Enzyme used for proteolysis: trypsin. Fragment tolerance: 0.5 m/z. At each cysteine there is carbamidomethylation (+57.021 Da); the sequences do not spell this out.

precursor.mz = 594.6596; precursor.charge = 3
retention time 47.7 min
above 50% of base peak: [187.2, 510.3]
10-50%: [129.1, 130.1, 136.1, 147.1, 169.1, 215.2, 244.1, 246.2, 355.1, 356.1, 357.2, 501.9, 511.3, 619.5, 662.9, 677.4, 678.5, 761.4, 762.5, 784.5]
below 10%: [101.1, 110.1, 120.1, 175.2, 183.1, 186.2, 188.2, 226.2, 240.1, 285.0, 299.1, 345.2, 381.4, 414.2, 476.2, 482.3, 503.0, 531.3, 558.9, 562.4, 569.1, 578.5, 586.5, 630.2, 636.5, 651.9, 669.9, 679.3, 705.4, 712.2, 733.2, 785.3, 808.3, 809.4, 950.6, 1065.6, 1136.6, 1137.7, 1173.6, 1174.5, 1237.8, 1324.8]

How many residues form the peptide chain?
Length: 18 residues.

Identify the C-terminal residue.
Lysine, i.e. K.

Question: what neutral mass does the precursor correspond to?
1780.957 Da = 3 × (m/z − 1.00728).

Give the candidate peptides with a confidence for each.
TISGVSTADSGKYGLVVK
Certainty: secure, 99%

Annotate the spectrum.
129.1 = y1-H2O, 136.1 = immonium Y, 147.1 = y1, 187.2 = a2, 215.2 = b2, 246.2 = y2, 345.2 = y3, 356.1 = y10^3, 476.2 = y9^2, 569.1 = y11^2, 619.5 = y12^2, 662.9 = b14^2 or y13^2, 678.5 = y6, 712.2 = y14^2, 784.5 = y16^2, 950.6 = y9, 1065.6 = y10, 1136.6 = y11, 1137.7 = y11 M+1, 1237.8 = y12, 1324.8 = y13

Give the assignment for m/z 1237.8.
That's y12 at m/z 1237.8, in other words the last 12 residues (TADSGKYGLVVK), charge 1+.

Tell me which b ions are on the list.
b2.

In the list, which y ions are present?
y1, y2, y3, y6, y9, y10, y11, y12, y13, y14 and y16.

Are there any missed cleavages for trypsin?
Number missed: 1, directly after K12.